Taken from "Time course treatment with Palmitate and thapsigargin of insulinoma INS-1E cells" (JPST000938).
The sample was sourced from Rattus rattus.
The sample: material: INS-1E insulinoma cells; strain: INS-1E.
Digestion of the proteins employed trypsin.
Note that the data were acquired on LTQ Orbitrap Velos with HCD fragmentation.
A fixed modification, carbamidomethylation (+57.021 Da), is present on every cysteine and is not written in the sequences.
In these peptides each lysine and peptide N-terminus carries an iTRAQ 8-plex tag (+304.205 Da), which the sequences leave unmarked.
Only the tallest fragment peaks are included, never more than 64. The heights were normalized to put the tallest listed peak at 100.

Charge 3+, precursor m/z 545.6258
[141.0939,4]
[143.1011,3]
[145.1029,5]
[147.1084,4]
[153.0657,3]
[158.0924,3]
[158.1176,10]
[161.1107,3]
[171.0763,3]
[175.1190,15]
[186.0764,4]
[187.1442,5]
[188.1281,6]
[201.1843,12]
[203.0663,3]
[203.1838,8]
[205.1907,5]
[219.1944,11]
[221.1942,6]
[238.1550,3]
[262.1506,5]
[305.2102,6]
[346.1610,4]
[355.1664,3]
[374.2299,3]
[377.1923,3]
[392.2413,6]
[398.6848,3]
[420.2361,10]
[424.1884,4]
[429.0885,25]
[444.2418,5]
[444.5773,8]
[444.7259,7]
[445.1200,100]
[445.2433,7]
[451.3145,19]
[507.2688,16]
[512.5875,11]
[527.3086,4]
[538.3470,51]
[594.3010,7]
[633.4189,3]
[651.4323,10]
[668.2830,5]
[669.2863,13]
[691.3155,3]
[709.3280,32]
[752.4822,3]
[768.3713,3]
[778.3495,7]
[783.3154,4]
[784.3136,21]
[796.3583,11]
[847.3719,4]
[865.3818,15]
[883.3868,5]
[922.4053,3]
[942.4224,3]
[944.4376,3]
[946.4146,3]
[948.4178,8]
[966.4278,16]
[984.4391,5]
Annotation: y_1 451.3145; y_2 538.3470; y_3 651.4323; y_4 752.4822; b_1 392.2413; b_2 507.2688; b_3 594.3010; b_4 709.3280; b_5 796.3583; b_6 883.3868; b_7 984.4391; y_3-H2O 633.4189; b_4-H2O 691.3155; b_5-H2O 778.3495; b_6-H2O 865.3818; b_7-H2O 966.4278; a_5 768.3713; intact tag 305.2102
Sequences that fit: {"SDSDSSTLSK": "secure"}
Molecular formula: C53[13C]14H115N17[15N]2O27 | Calculated monoisotopic mass: 1633.8620 Da | Precursor error: -3.9 ppm | Bond coverage: 9 of 9